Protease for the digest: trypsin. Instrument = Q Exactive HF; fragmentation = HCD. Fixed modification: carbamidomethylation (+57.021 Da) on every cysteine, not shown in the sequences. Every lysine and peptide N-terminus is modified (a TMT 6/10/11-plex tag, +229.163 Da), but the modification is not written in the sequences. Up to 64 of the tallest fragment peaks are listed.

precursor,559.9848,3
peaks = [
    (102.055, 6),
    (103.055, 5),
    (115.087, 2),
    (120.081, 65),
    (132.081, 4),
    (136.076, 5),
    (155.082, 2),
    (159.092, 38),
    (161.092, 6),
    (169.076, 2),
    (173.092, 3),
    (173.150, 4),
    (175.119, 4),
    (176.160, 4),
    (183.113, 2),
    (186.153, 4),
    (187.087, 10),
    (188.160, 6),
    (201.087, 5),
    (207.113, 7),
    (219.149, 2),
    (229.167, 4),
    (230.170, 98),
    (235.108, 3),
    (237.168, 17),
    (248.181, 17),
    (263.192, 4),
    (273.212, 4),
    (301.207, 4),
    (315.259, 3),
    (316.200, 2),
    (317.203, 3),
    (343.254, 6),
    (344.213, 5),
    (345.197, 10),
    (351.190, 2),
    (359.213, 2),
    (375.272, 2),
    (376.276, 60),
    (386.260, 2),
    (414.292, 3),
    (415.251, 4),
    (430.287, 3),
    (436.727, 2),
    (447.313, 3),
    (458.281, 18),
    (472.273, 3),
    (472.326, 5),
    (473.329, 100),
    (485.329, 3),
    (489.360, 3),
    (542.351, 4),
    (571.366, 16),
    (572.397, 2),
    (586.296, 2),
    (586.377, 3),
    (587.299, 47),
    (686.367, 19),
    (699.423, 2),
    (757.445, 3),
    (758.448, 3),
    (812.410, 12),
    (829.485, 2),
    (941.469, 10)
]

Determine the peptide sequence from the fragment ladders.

The uncharged mass of the precursor at m/z 559.9848 (3+) is 1676.933 Da.

y series from the C-terminal end, starting value H2O + H+ (19.018):
y1 376.276: +357.258 = K(+229.16)
y2 473.329: +97.053 = P
y3 572.397: +99.068 = V
Beyond the last y ion, up to the whole peptide (MH+): 1105.54 = a stretch that the mass alone does not identify

For the b series, read from the N-terminus and start from a proton (1.007):
b1 344.213: +343.206 = N with the terminal +229.16
b2 415.251: +71.038 = A
b3 472.273: +57.022 = G
b4 587.299: +115.026 = D
b5 686.367: +99.068 = V

The complement of y 572.397 lies 420.18 from b 686.367: a stretch that the mass alone does not identify

These singly charged ions give only part of the sequence: NAGDV<420.18>VPK.

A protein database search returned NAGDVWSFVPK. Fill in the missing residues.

420.18: WSF, 420.180 by calculation
Whole peptide: calculated 1676.929 Da, measured 1676.933.

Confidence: near certain, 99%
Ions assigned:
120.08 → imm(F)
159.09 → imm(W)
207.11 → int(SF-CO)
230.17 → whole tag
235.11 → int(SF)
237.17 → y2++
344.21 → b1
376.28 → y1
415.25 → b2
472.27 → b3
473.33 → y2
572.40 → y3
587.30 → b4
686.37 → b5
941.47 → b7-H2O